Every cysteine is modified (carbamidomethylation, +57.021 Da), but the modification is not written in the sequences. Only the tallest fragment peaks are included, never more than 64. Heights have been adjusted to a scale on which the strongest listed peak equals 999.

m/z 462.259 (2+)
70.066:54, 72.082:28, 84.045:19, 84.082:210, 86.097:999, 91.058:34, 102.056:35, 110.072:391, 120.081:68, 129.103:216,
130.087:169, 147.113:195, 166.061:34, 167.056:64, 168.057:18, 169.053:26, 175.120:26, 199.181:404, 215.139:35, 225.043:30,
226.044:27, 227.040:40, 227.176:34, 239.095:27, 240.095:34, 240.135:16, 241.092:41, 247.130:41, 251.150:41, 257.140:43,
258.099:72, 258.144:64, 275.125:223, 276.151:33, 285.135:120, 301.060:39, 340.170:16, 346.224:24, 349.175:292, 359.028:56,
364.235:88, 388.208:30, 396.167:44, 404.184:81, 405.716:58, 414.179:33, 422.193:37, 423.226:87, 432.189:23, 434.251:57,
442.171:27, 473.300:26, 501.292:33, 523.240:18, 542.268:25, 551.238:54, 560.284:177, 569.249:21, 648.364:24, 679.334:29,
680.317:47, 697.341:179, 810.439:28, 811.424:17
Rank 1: LHLHFEK, 0.99
Modifications: none
Elemental formula: C44H66N12O10
Calculated monoisotopic mass: 922.5025 Da
Matched intensity: 59%
Bonds covered: 6 of 6
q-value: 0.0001
Neutral mass: 922.503 Da
Order not shown by the fragments: none
Identified fragments: y1 at 147.11 | y2 at 276.15 | y3 at 423.23 | y4 at 560.28 | y6 at 810.44 | y6++ at 405.72 | b2 at 251.15 | b3 at 364.24 | b4 at 501.29 | b5 at 648.36 | y1-H2O at 129.10 | y1-NH3 at 130.09 | y2-H2O at 258.14 | y4-H2O at 542.27 | b3-H2O at 346.22 | a4 at 473.30 | int. HF-CO at 257.14 | int. HF at 285.14 | int. HLH at 388.21 | int. HFE-H2O at 396.17 | int. HFE at 414.18 | imm. E-H2O at 84.05 | imm. K-NH3 at 84.08 | imm. L/I at 86.10 | imm. E at 102.06 | imm. H at 110.07 | imm. F at 120.08

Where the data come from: Enzymatic digestion was performed using trypsin. Note that fragmentation was by HCD.